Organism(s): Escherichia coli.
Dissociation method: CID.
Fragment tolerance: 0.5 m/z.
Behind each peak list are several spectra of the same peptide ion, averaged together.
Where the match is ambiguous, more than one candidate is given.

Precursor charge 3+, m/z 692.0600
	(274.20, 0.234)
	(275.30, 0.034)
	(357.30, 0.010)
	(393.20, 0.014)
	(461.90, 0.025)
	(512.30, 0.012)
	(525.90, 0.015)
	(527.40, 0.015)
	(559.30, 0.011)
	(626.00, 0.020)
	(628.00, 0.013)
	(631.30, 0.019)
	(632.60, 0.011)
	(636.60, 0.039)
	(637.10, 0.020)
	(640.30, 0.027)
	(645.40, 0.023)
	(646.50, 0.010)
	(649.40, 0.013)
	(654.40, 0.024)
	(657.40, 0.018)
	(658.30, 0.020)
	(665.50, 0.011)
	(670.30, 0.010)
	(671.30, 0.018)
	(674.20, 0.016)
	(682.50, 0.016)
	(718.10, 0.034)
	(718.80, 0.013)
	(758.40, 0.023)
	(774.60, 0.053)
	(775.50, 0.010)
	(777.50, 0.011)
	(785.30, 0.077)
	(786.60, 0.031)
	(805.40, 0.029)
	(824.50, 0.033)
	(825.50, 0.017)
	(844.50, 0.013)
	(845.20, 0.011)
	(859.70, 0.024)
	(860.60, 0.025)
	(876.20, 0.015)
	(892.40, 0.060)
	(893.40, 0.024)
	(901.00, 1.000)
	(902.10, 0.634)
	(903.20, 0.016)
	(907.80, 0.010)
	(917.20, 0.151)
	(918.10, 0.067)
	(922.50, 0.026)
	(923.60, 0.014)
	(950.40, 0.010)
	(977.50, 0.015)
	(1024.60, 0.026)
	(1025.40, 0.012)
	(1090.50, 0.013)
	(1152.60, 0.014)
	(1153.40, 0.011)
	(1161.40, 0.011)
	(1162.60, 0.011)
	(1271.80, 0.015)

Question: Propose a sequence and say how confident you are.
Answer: {"LKDGLLAIAEKHPEIGDVR": 0.99}

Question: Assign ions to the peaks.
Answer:
m/z 274.20: y2
m/z 461.90: y8++
m/z 626.00: y11++
m/z 640.30: b6
m/z 645.40: b12++
m/z 654.40: y18+++
m/z 718.10: y13++
m/z 758.40: b14++
m/z 774.60: y14++
m/z 785.30: y7
m/z 824.50: b8
m/z 825.50: b8 isotope
m/z 859.70: y16++
m/z 901.00: b17++
m/z 917.20: y17++
m/z 922.50: y8
m/z 923.60: y8 isotope
m/z 1024.60: b10
m/z 1025.40: b10 isotope

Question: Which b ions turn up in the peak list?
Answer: b6, b8, b10, b12, b14 and b17.

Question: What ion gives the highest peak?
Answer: m/z 901.00 is due to b17++, that is, the first 17 residues (LKDGLLAIAEKHPEIGD), charge 2+.

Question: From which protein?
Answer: 4-aminobutyrate aminotransferase GabT (gabT, P22256), residues 331 to 349.